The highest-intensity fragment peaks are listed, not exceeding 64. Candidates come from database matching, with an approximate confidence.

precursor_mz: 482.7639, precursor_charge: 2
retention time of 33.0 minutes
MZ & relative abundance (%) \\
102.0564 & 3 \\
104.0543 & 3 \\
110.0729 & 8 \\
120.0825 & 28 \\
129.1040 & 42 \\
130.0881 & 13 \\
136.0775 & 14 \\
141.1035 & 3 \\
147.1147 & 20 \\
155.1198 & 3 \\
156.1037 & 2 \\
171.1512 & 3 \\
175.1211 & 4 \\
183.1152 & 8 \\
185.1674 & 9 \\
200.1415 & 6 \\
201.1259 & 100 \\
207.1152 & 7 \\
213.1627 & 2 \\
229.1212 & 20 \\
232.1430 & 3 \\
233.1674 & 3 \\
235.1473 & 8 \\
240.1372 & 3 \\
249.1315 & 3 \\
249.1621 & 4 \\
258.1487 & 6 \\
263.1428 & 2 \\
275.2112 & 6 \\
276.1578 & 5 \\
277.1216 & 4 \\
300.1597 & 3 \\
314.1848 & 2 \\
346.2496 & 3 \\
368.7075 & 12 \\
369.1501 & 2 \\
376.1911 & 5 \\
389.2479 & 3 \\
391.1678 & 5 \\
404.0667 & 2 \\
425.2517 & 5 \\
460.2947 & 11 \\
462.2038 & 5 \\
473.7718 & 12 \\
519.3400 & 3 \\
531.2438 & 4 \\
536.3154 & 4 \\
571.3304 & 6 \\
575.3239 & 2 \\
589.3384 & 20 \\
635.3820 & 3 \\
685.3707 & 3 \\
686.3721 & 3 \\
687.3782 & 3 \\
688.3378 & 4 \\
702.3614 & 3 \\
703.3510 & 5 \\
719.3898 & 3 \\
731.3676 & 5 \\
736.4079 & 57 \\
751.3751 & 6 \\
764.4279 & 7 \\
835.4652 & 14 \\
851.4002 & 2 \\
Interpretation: DLFENAKK
How sure: very high
Formula: C43H69N11O14
Calculated mass: 963.5025 Da
Error: +11.1 ppm
Explained intensity: 65%
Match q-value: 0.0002
Precursor neutral mass: 963.513 Da
Annotated peaks: 102.0564 (imm. E), 120.0825 (imm. F), 129.1040 (y1-H2O), 130.0881 (y1-NH3), 147.1147 (y1), 200.1415 (int(AK)), 201.1259 (a2), 229.1212 (b2), 275.2112 (y2), 277.1216 (int(FE)), 314.1848 (int(NAK)), 346.2496 (y3), 368.7075 (y6++), 376.1911 (b3), 391.1678 (int(FEN)), 425.2517 (y7++), 460.2947 (y4), 462.2038 (int(FENA)), 571.3304 (y5-H2O), 589.3384 (y5), 736.4079 (y6)

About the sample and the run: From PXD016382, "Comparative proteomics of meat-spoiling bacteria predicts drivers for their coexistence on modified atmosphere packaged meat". Conditions of this sample: material: bacterial cells; medium: meat simulation medium; time: exponential growth phase. The digest was prepared with trypsin. Mass spectrometer: Q Exactive HF-X. Fragmentation method: HCD.